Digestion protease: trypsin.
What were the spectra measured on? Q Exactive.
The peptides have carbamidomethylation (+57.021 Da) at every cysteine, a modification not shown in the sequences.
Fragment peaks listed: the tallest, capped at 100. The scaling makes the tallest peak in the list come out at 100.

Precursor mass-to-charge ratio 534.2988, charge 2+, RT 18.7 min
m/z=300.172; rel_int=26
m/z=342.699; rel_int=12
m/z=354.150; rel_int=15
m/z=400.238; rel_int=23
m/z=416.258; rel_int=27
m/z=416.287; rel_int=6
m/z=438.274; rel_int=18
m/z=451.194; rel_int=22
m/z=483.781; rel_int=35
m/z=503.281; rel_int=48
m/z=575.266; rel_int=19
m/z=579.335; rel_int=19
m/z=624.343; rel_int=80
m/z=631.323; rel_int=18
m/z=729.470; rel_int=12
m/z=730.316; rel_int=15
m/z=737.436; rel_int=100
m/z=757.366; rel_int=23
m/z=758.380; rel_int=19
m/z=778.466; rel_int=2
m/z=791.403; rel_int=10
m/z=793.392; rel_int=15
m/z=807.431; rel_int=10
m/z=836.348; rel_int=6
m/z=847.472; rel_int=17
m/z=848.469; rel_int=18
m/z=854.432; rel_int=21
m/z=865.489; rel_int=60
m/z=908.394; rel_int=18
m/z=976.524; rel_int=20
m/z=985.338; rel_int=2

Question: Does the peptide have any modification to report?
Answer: The answer is no.

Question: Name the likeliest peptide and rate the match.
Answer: TTQIWYKK
Confidence: confident
Could also be: nothing close

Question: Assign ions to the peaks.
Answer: y3 +YKK (438.274); y4 +W (624.343); y5 +I (737.436); y6 +Q (865.489); y7 2+ +T (483.781); b6 (793.392); y6-NH3 (848.469); int. IW (300.172)

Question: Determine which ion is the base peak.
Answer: m/z 737.436 = y5; the last 5 residues (IWYKK), charge 1+.